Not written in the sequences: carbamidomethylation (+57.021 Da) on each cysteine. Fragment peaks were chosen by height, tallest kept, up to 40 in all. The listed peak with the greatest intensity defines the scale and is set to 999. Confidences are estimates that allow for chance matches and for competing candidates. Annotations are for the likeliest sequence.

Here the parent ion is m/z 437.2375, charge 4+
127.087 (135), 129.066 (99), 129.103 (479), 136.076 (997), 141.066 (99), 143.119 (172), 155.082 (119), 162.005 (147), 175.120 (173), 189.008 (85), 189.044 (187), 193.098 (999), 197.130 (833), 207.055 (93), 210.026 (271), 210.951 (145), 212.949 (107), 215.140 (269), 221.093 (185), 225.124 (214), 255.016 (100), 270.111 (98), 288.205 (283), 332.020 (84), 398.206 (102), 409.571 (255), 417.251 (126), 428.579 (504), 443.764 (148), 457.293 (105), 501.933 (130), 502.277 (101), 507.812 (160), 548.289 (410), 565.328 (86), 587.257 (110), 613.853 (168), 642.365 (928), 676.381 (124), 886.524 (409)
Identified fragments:
- 175.12: y1 +R
- 288.21: y2 +I
- 417.25: y3 +E
- 548.29: y4 +M
- 676.38: y5 +K
- 886.52: y7 +PL
- 443.76: y7++
- 507.81: y8++ +K
- 565.33: y9++ +D
- 613.85: y10++ +P
- 409.57: y10+++
- 642.37: y11++ +G
- 428.58: y11+++
- 225.12: b2-H2O
- 215.14: a2
- 127.09: internal-GP-CO
- 155.08: internal-GP
- 193.10: internal-GY-CO
- 221.09: internal-GY
- 270.11: internal-GPD
- 398.21: internal-GPDK
- 136.08: immonium Y
Top candidate: ELGYGPDKPLKMEIR, probability 0.99
Molecular formula: C78H128N20O23S
Mass error: +1.5 ppm
Intensity explained: 67%
Cleavages seen: 10 of 14
Stretches of unproven order: E1-Y4, P9-L10

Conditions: The proteins underwent trypsin digestion. Analysis was carried out on Q Exactive.